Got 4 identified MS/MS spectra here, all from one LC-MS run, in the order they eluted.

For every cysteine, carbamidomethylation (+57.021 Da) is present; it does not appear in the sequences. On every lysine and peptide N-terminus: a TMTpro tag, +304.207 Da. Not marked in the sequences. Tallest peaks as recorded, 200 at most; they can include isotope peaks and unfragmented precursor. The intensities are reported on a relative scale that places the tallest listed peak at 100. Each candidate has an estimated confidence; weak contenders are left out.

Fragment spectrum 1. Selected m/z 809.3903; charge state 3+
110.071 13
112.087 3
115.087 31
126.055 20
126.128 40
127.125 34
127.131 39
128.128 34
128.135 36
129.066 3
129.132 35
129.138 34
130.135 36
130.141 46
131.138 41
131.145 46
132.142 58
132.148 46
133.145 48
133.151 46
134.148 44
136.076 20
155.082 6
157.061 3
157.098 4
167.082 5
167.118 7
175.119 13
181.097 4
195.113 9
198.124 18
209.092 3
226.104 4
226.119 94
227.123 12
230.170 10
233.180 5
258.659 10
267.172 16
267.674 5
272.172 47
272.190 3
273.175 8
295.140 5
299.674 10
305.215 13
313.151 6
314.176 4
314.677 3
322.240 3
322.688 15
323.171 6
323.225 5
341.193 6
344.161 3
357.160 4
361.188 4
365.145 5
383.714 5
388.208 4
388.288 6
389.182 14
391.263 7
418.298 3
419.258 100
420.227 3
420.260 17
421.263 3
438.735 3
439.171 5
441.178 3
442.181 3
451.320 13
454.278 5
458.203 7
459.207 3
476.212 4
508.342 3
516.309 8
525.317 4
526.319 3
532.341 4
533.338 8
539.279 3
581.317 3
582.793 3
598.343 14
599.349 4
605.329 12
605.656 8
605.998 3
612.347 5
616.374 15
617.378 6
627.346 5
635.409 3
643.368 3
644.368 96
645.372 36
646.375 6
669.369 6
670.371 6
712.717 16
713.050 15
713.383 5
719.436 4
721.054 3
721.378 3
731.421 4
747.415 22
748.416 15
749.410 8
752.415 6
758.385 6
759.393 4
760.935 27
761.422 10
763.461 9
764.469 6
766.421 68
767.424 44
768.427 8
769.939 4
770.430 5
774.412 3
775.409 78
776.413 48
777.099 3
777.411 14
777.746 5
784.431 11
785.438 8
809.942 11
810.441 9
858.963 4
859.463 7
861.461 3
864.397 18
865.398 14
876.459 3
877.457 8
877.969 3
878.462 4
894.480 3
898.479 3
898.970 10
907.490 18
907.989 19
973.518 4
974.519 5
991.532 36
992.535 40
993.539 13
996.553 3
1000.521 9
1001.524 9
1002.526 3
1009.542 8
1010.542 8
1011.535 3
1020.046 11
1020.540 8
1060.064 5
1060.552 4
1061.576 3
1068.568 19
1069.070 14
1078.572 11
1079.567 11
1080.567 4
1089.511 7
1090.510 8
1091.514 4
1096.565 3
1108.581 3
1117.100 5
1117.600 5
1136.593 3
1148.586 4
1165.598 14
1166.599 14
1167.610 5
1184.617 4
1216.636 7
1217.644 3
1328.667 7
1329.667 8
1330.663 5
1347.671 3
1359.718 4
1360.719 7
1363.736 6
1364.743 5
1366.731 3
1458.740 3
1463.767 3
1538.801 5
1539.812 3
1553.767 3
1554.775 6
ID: NPQMPQYSSPQPGSALS(+79.97)PR
Match confidence: 99%
Error: +2.8 ppm
Bonds covered: 10 of 18
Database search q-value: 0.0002
Organism: Homo sapiens
Fragment assignments:
b1 419.258
b3 644.368
internal PQ 226.119
b4 775.409
y8-98 766.421
reporter ion 132.142
reporter ion 133.145
b4 isotope 776.413
y2 272.172
reporter ion 130.141
reporter ion 131.145
reporter ion 132.148
reporter ion 133.151
reporter ion 134.148
y8-98 isotope 767.424
reporter ion 131.138
y10-98 isotope 992.535
reporter ion 126.128
reporter ion 127.131
b3 isotope 645.372
y10-98 991.532
reporter ion 128.135
reporter ion 130.135
reporter ion 129.132
reporter ion 127.125
reporter ion 129.138
reporter ion 128.128
a4 747.415
imm(Y) 136.076
y8 864.397
internal PQ-28 198.124
b1 isotope 420.260
a4 isotope 748.416
a3 616.374
b4 2nd isotope 777.411
y12-98 isotope 1166.599
y12-98 1165.598
internal PQY 389.182
y8 isotope 865.398
cleaved tag 305.215
y1 175.119
y10-98 2nd isotope 993.539
internal PQ isotope 227.123
y11-98 1078.572
y11-98 isotope 1079.567
b6 1000.521
b6 isotope 1001.524
y10 isotope 1090.510
b2 516.309
y8-98 2nd isotope 768.427
y13-98 isotope 1329.667
y2 isotope 273.175
a1 391.263
y10 1089.511
y13-98 1328.667
y7-98 669.369
internal PQP 323.171
internal PG 155.082
b3 2nd isotope 646.375
a3 isotope 617.378
y3-98 341.193
b4-17 758.385
internal SPQ 313.151
y3 439.171
y4-98 454.278
y12-98 2nd isotope 1167.610
y6-98 612.347
internal SPQ-18 295.140
b3-17 627.346
y8-98^2+ 383.714
y13-98 2nd isotope 1330.663
internal PQYS 476.212
y5-98 525.317
internal PQM 357.160
y10 2nd isotope 1091.514
y11-98 2nd isotope 1080.567
b4-17 isotope 759.393
b6 2nd isotope 1002.526
imm(R-17) 112.087
b1 2nd isotope 421.263
y15-98 1553.767
y9-98 894.480

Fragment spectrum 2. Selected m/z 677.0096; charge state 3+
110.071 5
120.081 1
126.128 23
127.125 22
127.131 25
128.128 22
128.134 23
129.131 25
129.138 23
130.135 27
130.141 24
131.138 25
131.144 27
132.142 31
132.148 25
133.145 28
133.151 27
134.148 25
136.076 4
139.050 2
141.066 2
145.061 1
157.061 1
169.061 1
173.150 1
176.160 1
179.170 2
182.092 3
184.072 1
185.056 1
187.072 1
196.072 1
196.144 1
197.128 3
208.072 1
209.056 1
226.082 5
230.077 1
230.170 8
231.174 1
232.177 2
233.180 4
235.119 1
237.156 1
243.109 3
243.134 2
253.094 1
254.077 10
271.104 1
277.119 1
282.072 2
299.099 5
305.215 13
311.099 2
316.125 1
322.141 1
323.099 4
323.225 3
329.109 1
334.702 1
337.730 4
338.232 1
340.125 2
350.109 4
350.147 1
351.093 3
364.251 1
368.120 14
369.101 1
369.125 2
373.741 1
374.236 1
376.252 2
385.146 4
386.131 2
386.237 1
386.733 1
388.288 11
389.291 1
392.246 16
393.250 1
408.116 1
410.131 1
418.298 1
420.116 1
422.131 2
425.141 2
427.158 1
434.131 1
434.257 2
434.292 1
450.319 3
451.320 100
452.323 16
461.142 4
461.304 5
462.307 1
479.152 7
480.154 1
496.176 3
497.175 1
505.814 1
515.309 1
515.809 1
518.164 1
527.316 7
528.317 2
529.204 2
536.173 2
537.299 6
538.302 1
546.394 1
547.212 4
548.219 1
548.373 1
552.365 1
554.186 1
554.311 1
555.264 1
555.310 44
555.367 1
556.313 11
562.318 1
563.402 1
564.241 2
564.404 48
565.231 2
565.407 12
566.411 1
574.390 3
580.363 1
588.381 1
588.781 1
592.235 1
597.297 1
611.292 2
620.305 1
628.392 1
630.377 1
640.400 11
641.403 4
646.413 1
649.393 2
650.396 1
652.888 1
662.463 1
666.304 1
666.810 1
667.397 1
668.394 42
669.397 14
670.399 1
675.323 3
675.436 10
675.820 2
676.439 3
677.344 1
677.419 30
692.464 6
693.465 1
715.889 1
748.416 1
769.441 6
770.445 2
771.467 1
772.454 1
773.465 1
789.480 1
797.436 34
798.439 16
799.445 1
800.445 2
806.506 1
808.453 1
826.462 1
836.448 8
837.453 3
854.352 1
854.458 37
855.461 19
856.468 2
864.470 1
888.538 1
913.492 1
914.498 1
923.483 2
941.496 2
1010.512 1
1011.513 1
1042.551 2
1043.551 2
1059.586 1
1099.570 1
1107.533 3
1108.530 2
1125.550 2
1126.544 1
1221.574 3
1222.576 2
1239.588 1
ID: SYLEGSS(+79.97)DNQLK
Match confidence: 95%
Close rivals: SYLEGS(+79.97)SDNQLK [5%]
Localization is not certain.
Error: +0.4 ppm
Bonds covered: 10 of 11
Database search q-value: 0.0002
Organism: Homo sapiens
Fragment assignments for the first candidate:
y1 451.320
y2 564.404
b2 555.310
b3 668.394
b5 854.458
b4 797.436
reporter ion 132.142
reporter ion 133.145
reporter ion 131.144
reporter ion 133.151
reporter ion 130.135
reporter ion 131.138
reporter ion 134.148
reporter ion 127.131
reporter ion 132.148
reporter ion 129.131
reporter ion 130.141
reporter ion 126.128
reporter ion 128.134
reporter ion 129.138
reporter ion 128.128
reporter ion 127.125
b5 isotope 855.461
b4 isotope 798.439
y1 isotope 452.323
b1 392.246
b3 isotope 669.397
cleaved tag 305.215
y2 isotope 565.407
b2 isotope 556.313
a3 640.400
b5-18 836.448
a2 527.316
a4 769.441
b2-18 537.299
y3 692.464
a3 isotope 641.403
imm(Y) 136.076
b5-18 isotope 837.453
internal NQ 243.109
b6 941.496
b5 2nd isotope 856.468
a2 isotope 528.317
internal LE 243.134
a4 isotope 770.445
b6-18 923.483
b4 2nd isotope 799.445
a1 364.251
b2-18 isotope 538.302
y3 isotope 693.465
y4 806.506
b1 isotope 393.250
a5 826.462
y2 2nd isotope 566.411
b3 2nd isotope 670.399
b7-98 1010.512
internal EG 187.072
internal GS 145.061
b7-98 isotope 1011.513
internal EG-18 169.061
y4-17 789.480
y1-17 434.292
y2-18 546.394
a6 isotope 914.498
a6 913.492
internal DN 230.077
b9-98 1239.588

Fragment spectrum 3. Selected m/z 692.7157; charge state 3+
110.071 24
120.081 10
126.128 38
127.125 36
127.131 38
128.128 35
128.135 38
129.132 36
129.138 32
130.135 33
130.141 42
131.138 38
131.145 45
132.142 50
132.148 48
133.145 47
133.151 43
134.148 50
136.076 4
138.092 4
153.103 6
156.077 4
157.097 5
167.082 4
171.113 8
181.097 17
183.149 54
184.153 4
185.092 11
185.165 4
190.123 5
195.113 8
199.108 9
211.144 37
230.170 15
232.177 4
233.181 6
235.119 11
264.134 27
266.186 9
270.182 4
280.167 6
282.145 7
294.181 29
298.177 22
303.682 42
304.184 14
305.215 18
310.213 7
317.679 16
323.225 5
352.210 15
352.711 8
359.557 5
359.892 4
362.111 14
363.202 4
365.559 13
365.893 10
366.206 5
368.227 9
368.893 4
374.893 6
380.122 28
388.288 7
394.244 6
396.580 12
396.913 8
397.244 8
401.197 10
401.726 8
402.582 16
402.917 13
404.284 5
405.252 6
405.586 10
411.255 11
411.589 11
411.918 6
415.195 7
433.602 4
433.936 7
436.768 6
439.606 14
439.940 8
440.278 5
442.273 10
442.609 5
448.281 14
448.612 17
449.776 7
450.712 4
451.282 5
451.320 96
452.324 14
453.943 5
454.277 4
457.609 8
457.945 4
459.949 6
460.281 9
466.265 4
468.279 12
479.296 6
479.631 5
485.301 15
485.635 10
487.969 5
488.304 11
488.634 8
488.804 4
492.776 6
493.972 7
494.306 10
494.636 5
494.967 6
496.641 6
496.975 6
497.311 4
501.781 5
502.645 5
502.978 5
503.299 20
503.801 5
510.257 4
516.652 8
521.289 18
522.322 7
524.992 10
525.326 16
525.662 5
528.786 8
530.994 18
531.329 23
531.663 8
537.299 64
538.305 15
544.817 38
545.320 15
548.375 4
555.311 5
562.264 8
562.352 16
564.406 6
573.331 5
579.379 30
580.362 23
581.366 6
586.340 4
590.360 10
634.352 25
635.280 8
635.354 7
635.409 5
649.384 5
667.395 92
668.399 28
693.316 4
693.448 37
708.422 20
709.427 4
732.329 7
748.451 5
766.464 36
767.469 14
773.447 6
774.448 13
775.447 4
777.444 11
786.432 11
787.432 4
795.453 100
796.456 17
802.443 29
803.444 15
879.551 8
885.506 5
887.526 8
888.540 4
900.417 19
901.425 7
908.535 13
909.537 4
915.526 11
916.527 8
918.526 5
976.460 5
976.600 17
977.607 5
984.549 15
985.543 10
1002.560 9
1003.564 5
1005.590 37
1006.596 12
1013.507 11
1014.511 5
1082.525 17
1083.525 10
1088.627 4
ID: YS(+79.97)PPAISPLVSEK
Match confidence: 99%
Error: +2.5 ppm
Bonds covered: 11 of 12
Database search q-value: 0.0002
Organism: Homo sapiens
Fragment assignments:
y1 451.320
y3 667.395
b2-98 537.299
reporter ion 134.148
reporter ion 132.142
reporter ion 132.148
reporter ion 133.145
reporter ion 131.145
reporter ion 133.151
reporter ion 130.141
reporter ion 131.138
reporter ion 127.131
reporter ion 126.128
reporter ion 128.135
y4 766.464
reporter ion 129.132
reporter ion 127.125
reporter ion 128.128
reporter ion 130.135
reporter ion 129.138
b5-98 802.443
y3 isotope 668.399
b3-98 634.352
y2 580.362
internal ISP 298.177
b5 900.417
cleaved tag 305.215
y6 976.600
b7-18 1082.525
y2-18 562.352
b5-98 isotope 803.444
b2-98 isotope 538.305
y1 isotope 452.324
y4 isotope 767.469
internal S(+79.97)PP 362.111
b1 468.279
b6-98 915.526
b6 1013.507
b7-18 isotope 1083.525
b7-98 1002.560
b2 635.280
b6-98 isotope 916.527
internal SPLV 397.244
y5 879.551
b3-98 isotope 635.354
b3 732.329
b5 isotope 901.425
internal PLV 310.213
internal ISP-18 280.167
y2 isotope 581.366
b7-98 isotope 1003.564
y6 isotope 977.607
b6 isotope 1014.511
y3-18 649.384
y4-18 748.451
imm(Y) 136.076
internal PPAIS 466.265

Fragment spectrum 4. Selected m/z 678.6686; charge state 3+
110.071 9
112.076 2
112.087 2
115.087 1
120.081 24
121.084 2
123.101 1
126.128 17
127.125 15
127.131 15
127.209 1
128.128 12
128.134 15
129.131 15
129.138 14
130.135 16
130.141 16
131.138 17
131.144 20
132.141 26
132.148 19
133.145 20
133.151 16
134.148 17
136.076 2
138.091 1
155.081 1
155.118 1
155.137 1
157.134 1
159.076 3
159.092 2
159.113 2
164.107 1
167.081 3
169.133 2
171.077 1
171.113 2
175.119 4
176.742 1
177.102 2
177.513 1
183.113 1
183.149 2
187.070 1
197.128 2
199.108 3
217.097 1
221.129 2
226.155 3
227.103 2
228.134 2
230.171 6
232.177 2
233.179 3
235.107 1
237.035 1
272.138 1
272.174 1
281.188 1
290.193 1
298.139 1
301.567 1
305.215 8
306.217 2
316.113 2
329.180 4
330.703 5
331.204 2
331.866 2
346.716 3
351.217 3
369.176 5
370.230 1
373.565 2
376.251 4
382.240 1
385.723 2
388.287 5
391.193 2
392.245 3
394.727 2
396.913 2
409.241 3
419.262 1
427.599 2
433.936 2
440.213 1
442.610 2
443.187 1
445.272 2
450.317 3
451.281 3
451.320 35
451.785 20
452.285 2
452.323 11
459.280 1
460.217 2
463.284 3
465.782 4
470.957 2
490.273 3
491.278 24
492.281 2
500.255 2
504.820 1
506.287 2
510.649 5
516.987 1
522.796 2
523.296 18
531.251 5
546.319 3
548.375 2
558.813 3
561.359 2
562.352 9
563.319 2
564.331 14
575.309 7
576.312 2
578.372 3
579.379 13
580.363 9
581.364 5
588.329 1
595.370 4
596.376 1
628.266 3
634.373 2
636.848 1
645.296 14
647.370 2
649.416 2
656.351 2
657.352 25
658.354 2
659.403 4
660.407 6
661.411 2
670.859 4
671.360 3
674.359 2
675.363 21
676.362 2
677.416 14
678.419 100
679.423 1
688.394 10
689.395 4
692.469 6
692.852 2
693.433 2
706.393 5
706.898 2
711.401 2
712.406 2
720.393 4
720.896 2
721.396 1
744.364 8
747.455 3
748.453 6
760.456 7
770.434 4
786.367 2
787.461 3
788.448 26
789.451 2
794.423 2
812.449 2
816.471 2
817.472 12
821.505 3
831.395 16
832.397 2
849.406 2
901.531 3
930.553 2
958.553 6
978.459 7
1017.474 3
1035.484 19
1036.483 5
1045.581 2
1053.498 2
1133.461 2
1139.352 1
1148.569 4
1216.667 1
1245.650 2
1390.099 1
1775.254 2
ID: ADPSLLGFSVNAS(+79.97)SER
Match confidence: 90%
Close rivals: ADPSLLGFSVNASS(+79.97)ER [10%]
Localization is not certain.
Error: +2.4 ppm
Bonds covered: 9 of 15
Organism: Homo sapiens
Fragment assignments for the first candidate:
b5 788.448
reporter ion 132.141
b4-18 657.352
imm(F) 120.081
b2 491.278
b4 675.363
reporter ion 133.145
reporter ion 131.144
reporter ion 132.148
y10-98 1035.484
reporter ion 131.138
reporter ion 126.128
reporter ion 134.148
reporter ion 133.151
reporter ion 130.135
reporter ion 130.141
y8-98 831.395
reporter ion 127.125
reporter ion 127.131
reporter ion 128.134
reporter ion 129.131
reporter ion 129.138
y6-98 645.296
reporter ion 128.128
y7-98 744.364
cleaved tag 305.215
y9-98 978.459
a5 760.456
b7 958.553
y10-98 isotope 1036.483
y5-98 531.251
y11-98 1148.569
y1 175.119
b1 376.251
b5-18 770.434
a2 463.284
b6 901.531
y8-98 isotope 832.397
b4 isotope 676.362
y3 391.193
a7 930.553
imm(F) isotope 121.084
cleaved tag isotope 306.217
b5 isotope 789.451
y4-98 460.217
b2 isotope 492.281
imm(R-17) 112.087
y10 1133.461
b4-18 isotope 658.354
a4 647.370
b3 588.329

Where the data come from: The sample is from Homo sapiens. Conditions of this sample: strain: HEC-50B; material: cells; time: 12 days culture; extract: phosphopeptides (Fe-NTA enrichment); mixed conditions: wild type and MAPK14 knockout, 2D monolayer and 3D spheroid; fraction: 4. Enzymatic digestion was performed using trypsin. The peptide ions were fragmented by HCD; the mass spectrometer was Orbitrap Exploris 480.